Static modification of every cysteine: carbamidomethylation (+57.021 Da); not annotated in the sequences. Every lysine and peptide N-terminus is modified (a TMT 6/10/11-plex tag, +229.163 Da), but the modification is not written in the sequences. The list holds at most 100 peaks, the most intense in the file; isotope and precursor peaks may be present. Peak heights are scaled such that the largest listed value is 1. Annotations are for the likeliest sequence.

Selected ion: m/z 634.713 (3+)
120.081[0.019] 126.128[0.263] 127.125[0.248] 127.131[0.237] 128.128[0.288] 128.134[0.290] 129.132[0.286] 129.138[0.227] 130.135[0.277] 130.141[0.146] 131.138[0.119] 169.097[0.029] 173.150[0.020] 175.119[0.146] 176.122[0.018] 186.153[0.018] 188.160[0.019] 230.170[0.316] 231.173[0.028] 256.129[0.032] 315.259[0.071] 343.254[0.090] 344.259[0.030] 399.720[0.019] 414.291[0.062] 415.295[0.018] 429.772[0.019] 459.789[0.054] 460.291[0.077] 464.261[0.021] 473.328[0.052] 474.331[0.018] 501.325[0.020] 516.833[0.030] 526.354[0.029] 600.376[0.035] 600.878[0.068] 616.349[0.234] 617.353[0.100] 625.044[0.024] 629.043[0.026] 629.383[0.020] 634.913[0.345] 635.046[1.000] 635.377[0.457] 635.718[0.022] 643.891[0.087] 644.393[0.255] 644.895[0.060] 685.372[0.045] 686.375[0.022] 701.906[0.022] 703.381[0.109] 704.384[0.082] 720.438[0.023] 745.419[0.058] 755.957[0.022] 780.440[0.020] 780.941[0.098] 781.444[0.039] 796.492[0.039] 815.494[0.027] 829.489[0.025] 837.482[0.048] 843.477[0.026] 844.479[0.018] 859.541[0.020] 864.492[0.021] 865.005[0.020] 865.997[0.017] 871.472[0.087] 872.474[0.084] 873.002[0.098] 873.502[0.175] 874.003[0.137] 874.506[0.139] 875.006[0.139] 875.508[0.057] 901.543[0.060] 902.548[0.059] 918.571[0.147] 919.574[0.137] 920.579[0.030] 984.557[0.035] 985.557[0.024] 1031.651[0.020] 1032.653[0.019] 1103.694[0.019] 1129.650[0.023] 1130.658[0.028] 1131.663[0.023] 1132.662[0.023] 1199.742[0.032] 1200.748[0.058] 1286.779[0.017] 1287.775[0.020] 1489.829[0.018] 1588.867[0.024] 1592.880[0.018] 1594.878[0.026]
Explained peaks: y1 +R at 175.119; y4 +AFA at 464.261; y6 +PK at 918.571; y6^2 at 459.789; y7 +L at 1031.651; y9 +PA at 1199.742; y9^2 at 600.376; y10 +S at 1286.779; y10^2 at 643.891; y13^2 +ASD at 780.440; b1 +L at 343.254; b2 +A at 414.291; b3 +S at 501.325; b4 +D at 616.349; b5 +S at 703.381; b7 +PA at 871.472; b8 +L at 984.557; y6-17 at 901.543; b5-18 at 685.372; a1 at 315.259; a3 at 473.328; a7 at 843.477; PA internal at 169.097; SPA internal at 256.129; PKA internal at 526.354; immonium F at 120.081; tag ion at 230.170; tag reporter at 126.128; tag reporter at 127.125; tag reporter at 127.131; tag reporter at 128.128; tag reporter at 128.134; tag reporter at 129.132; tag reporter at 129.138; tag reporter at 130.135; tag reporter at 130.141; tag reporter at 131.138; y1 isotope at 176.122; tag ion isotope at 231.173; b1 isotope at 344.259; b2 isotope at 415.295; a3 isotope at 474.331; b4 isotope at 617.353; b5-18 isotope at 686.375; b5 isotope at 704.384; a7 isotope at 844.479; b7 isotope at 872.474; y6-17 isotope at 902.548; y6 isotope at 919.574; y6 2nd isotope at 920.579; b8 isotope at 985.557; y7 isotope at 1032.653; y10 isotope at 1287.775
Candidate: LASDSPALPKAFAR
Confidence: very strong, 99%
Calculated monoisotopic mass: 1901.1140 Da | Share of listed intensity explained: 56% | Backbone bonds with an ion: 9 of 13 | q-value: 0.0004 | From protein: 26S proteasome non-ATPase regulatory subunit 9 (Psmd9, Q9WTV5) | Position in protein: 124-137 | Precursor neutral mass: 1901.117 Da | Order not fixed by the main ion series: P6-A7, P9-K10, A11-A13

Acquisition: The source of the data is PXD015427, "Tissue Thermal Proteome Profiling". The origin of the sample is Rattus norvegicus. The proteins underwent trypsin digestion. Which instrument and fragmentation? Q Exactive and HCD.